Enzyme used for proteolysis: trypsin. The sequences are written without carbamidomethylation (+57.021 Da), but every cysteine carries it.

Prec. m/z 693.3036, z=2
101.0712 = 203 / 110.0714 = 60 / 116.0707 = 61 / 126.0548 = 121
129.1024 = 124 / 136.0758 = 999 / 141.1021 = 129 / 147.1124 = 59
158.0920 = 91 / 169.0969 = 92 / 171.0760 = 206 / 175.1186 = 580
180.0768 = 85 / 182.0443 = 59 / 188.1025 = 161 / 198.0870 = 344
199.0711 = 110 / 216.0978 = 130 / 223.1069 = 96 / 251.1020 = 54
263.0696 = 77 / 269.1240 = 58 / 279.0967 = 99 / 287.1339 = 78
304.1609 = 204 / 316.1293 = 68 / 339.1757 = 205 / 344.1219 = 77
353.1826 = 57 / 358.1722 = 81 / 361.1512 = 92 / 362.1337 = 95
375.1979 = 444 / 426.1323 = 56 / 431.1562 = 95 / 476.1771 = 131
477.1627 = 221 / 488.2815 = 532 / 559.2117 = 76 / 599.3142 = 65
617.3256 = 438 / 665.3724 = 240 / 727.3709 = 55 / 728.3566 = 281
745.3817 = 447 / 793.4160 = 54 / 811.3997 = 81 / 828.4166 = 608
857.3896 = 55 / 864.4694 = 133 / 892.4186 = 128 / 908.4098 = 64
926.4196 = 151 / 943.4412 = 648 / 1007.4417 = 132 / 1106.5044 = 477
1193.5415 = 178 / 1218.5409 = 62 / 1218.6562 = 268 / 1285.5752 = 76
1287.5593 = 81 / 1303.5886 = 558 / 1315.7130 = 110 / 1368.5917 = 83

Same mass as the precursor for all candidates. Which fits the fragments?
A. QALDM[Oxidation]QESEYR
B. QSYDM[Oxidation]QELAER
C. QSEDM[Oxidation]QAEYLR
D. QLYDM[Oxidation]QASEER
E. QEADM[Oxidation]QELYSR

Best fit: B

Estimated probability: 0.99
Assigned peaks:
m/z 101.07: a_1
m/z 136.08: imm Y
m/z 158.09: y_1-NH3
m/z 175.12: y_1
m/z 188.10: a_2
m/z 198.09: b_2-H2O
m/z 199.07: b_2-NH3
m/z 216.10: b_2
m/z 223.11: int. SY-CO
m/z 251.10: int. SY
m/z 263.07: int. DM[Oxidation]
m/z 279.10: int. YD
m/z 287.13: y_2-NH3
m/z 304.16: y_2
m/z 358.17: y_3-NH3
m/z 361.15: b_3-H2O
m/z 362.13: b_3-NH3
m/z 375.20: y_3
m/z 426.13: int. YDM[Oxidation]
m/z 476.18: b_4-H2O
m/z 477.16: b_4-NH3
m/z 488.28: y_4
m/z 599.31: y_5-H2O
m/z 617.33: y_5
m/z 727.37: y_6-H2O
m/z 728.36: y_6-NH3
m/z 745.38: y_6
m/z 828.42: y_7-CH4SO
m/z 892.42: y_7
m/z 943.44: y_8-CH4SO
m/z 1007.44: y_8
m/z 1106.50: y_9-CH4SO
m/z 1193.54: y_10-CH4SO